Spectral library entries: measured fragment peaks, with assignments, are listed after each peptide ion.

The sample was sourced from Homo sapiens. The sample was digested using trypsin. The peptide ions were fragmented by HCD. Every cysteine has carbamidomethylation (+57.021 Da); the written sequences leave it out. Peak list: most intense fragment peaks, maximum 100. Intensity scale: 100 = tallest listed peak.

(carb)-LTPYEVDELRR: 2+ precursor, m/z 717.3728
101.071 [1] 102.055 [1][imm E] 110.072 [3] 112.087 [3][imm R-NH3] 129.103 [12][a1] 133.043 [3]
136.076 [3][imm Y] 157.098 [28][b1] 157.109 [1][y1-H2O] 175.119 [27][y1] 185.165 [1] 186.124 [1]
187.144 [3] 199.181 [1] 201.123 [1] 212.140 [3] 214.119 [1] 215.139 [5]
221.346 [8] 221.359 [1] 228.135 [1] 230.150 [2][a2] 233.129 [7][int(PY-CO)] 235.083 [1]
240.135 [3][b2-H2O] 252.109 [6] 258.145 [8][b2] 261.124 [6][int(PY)] 278.172 [1] 287.177 [12]
338.171 [1] 362.171 [1][int(TPY)] 365.193 [3] 390.166 [13][int(PYE)] 394.226 [11][y6++] 399.234 [1][int(ELR)]
426.186 [1] 427.279 [1][y3-NH3] 444.305 [6][y3] 458.747 [1][y7++] 470.249 [5] 489.234 [3][int(PYEV)]
491.212 [1][int(TPYE)] 494.236 [3] 540.278 [1][y8++] 555.337 [3][y4-H2O] 556.319 [2][y4-NH3] 573.347 [24][y4]
579.799 [3][y9-H2O++] 580.291 [17][y9-NH3++] 583.332 [8] 588.804 [89][y9++] 604.260 [11][int(PYEVD)] 617.315 [3]
617.820 [3] 630.272 [1] 630.325 [3] 630.818 [5][y10-NH3++] 639.328 [21][y10++] 671.347 [5][y5-NH3]
673.857 [8] 682.398 [3] 686.862 [9] 695.361 [4] 695.870 [100] 700.356 [1]
705.307 [3] 708.366 [7][p-H2O++] 708.860 [68][p-NH3++] 733.305 [2][int(PYEVDE)] 770.422 [6][y6-NH3] 787.442 [5][y6]
796.444 [12] 818.394 [1] 851.364 [3] 898.479 [1][y7-H2O] 899.463 [8][y7-NH3] 909.531 [7]
916.486 [3][y7] 980.407 [4] 1002.484 [5] 1008.598 [1] 1020.504 [4] 1049.433 [1]
1062.523 [4][y8-NH3] 1079.542 [3][y8] 1116.568 [1] 1134.581 [1] 1140.437 [3] 1158.590 [3][y9-H2O]
1159.579 [12][y9-NH3] 1168.625 [1] 1176.601 [16][y9] 1216.621 [1] 1217.624 [3] 1239.497 [1]
1259.628 [5][b10] 1277.640 [3][y10]
Match probability: 0.99

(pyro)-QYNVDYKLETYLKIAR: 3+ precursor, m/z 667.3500
110.072 [4] 120.082 [4] 129.102 [68] 129.111 [4] 130.087 [5] 136.076 [64][imm Y]
147.113 [5] 157.134 [30][int(IA-CO)] 175.119 [20][y1] 185.129 [13][int(IA)] 186.124 [11][int(NV-CO)] 187.144 [4]
199.181 [41] 214.119 [5][int(NV)] 225.043 [5] 227.175 [40] 239.095 [5] 242.186 [4][int(KL)]
244.167 [24] 246.156 [11][y2] 247.085 [5] 247.108 [52][a2] 249.098 [12] 251.103 [4]
267.109 [14] 275.102 [23][b2] 284.010 [9] 288.204 [4] 292.167 [10][int(YK)] 300.714 [9][y5++]
313.027 [4] 340.260 [21] 344.124 [5] 355.070 [12] 359.028 [56] 359.240 [41][y3]
380.194 [5] 382.246 [10][y6++] 389.145 [100][b3] 389.191 [5] 429.088 [18] 432.767 [17][y7++]
443.194 [12] 444.283 [4] 460.219 [30][a4] 466.612 [5] 487.336 [56][y4] 488.211 [17][b4]
497.287 [4][y8++] 502.267 [4] 520.278 [5][int(DYKL)] 537.975 [10][y13+++] 553.833 [28][y9++] 559.344 [6]
575.990 [12][y14+++] 579.326 [12] 591.345 [9] 600.421 [45][y5] 603.242 [16][b5] 617.881 [25][y10++]
635.333 [8] 649.320 [5] 649.851 [4] 658.360 [5] 661.353 [13][p-H2O+++] 662.022 [12]
690.406 [4][y11-H2O++] 694.349 [5] 696.446 [4] 699.412 [45][y11++] 704.430 [8] 732.359 [5]
747.921 [9][y12-H2O++] 748.416 [18][y12-NH3++] 756.925 [71][y12++] 763.484 [30][y6] 766.308 [3][b6] 794.419 [4]
795.396 [9] 806.458 [17][y13++] 832.497 [3] 846.419 [5] 863.479 [6][y14++] 864.536 [30][y7]
881.446 [17] 882.432 [39] 933.528 [4] 954.527 [14] 993.572 [45][y8] 995.521 [16]
1007.479 [9][b8] 1025.556 [4] 1067.610 [5] 1106.653 [46][y9] 1107.642 [27] 1108.605 [25]
1136.531 [10][b9] 1149.600 [23] 1234.755 [4][y10] 1399.688 [4]
Match probability: 0.90